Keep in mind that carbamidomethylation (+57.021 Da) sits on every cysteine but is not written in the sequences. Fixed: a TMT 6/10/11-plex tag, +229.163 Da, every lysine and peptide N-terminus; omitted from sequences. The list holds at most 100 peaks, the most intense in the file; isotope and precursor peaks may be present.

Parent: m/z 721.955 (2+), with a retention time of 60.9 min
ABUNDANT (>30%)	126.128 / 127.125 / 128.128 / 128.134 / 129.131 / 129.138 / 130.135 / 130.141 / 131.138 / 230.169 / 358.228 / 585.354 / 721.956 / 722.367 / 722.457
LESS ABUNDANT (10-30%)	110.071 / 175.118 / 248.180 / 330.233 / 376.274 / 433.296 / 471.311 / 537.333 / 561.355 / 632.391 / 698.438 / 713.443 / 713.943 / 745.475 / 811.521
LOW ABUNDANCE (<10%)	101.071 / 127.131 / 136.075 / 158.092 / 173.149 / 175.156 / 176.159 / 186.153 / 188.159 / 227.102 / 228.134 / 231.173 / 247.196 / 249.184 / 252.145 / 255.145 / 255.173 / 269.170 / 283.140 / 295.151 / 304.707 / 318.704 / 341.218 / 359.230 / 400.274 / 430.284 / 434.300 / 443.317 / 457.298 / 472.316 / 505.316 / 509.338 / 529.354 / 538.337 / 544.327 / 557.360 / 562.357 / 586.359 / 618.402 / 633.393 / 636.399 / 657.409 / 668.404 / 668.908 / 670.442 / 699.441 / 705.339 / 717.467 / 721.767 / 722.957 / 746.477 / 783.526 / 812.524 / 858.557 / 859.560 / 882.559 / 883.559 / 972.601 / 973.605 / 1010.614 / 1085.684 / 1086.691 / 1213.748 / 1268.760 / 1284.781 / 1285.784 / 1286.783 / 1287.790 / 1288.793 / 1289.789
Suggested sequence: QLNLIAQGK
Probability: 99%
PTMs: only the fixed ones
Bonds covered: 8 of 8
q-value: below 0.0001
Source protein: DNA topoisomerase 3-beta-1 (Top3b, Q9Z321)
Protein's organism: Mus musculus
Precursor neutral mass: 1441.895 Da
Residues the ladder does not order: none
Matched peaks: 101.071 -> imm(Q); 126.128 -> reporter ion; 127.125 -> reporter ion; 127.131 -> reporter ion; 128.128 -> reporter ion; 128.134 -> reporter ion; 129.131 -> reporter ion; 129.138 -> reporter ion; 130.135 -> reporter ion; 130.141 -> reporter ion; 131.138 -> reporter ion; 228.134 -> LN internal; 230.169 -> whole tag; 231.173 -> whole tag iso1; 330.233 -> a1; 341.218 -> LNL internal; 358.228 -> b1; 359.230 -> b1 iso1; 376.274 -> y1; 433.296 -> y2; 434.300 -> y2 iso1; 443.317 -> a2; 471.311 -> b2; 472.316 -> b2 iso1; 544.327 -> y3-NH3; 557.360 -> a3; 561.355 -> y3; 562.357 -> y3 iso1; 585.354 -> b3; 586.359 -> b3 iso1; 632.391 -> y4; 633.393 -> y4 iso1; 670.442 -> a4; 698.438 -> b4; 699.441 -> b4 iso1; 713.443 -> precursor-NH3++; 713.943 -> precursor-NH3++ iso1; 721.956 -> precursor++; 722.457 -> precursor++ iso1; 722.957 -> precursor++ iso2; 745.475 -> y5; 746.477 -> y5 iso1; 783.526 -> a5; 811.521 -> b5; 812.524 -> b5 iso1; 858.557 -> y6; 859.560 -> y6 iso1; 882.559 -> b6; 883.559 -> b6 iso1; 972.601 -> y7; 973.605 -> y7 iso1; 1010.614 -> b7; 1085.684 -> y8; 1086.691 -> y8 iso1

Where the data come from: Species: Mus musculus. Conditions of this sample: material: CD4+ T cell blasts; extract: streptavidin affinity purification; mixed: p110δ-AviTag vs control pull-down, unstimulated vs TCR-stimulated. The peptides result from digestion with trypsin. Fragmentation by HCD; spectra measured on Q Exactive Plus.